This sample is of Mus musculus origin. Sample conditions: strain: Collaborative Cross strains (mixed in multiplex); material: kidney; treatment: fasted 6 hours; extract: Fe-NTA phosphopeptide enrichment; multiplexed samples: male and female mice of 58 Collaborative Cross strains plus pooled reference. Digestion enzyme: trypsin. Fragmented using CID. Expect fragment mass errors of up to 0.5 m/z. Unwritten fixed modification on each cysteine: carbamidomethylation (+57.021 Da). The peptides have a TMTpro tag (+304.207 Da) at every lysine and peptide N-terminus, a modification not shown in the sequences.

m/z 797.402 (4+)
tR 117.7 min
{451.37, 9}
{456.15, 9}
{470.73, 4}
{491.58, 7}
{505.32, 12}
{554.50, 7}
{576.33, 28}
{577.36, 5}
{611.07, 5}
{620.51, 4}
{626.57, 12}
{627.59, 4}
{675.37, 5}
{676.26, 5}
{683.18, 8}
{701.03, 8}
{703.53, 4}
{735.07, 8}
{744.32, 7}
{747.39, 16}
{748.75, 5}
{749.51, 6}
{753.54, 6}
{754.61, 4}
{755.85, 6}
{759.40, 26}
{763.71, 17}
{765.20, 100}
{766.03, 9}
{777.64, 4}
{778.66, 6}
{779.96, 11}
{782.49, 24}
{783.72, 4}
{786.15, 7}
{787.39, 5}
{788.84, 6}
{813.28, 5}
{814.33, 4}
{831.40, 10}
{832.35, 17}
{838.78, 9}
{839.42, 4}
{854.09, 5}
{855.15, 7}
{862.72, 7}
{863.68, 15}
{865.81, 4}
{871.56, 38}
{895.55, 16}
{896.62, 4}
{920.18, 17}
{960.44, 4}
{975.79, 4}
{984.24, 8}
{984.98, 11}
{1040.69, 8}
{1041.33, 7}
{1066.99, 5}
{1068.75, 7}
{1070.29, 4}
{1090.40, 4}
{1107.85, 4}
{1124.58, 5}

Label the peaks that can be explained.
y13++ 735.07, y14++ +G 763.71, y18++ 984.24, y19++ +L 1040.69, y24+++ 871.56, b3+ +EAA 576.33, b5+ +PA 744.32, b13++ 831.40, b13-H3PO4++ 782.49, y5+ or b2+ 505.32, y23+++ or y24-H3PO4+++ 838.78, b3+ M+1 577.36

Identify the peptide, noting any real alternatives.
EAAPAS(ph)PVLELQAGTQWLHANLSGGER 0.98

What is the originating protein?
InaD-like protein (Patj, Q63ZW7), residues 897 to 923.

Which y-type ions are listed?
y13, y14, y18, y19 and y24.

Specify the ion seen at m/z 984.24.
The peak at m/z 984.24 comes from y18++, that is, the last 18 residues (ELQAGTQWLHANLSGGER), charge 2+.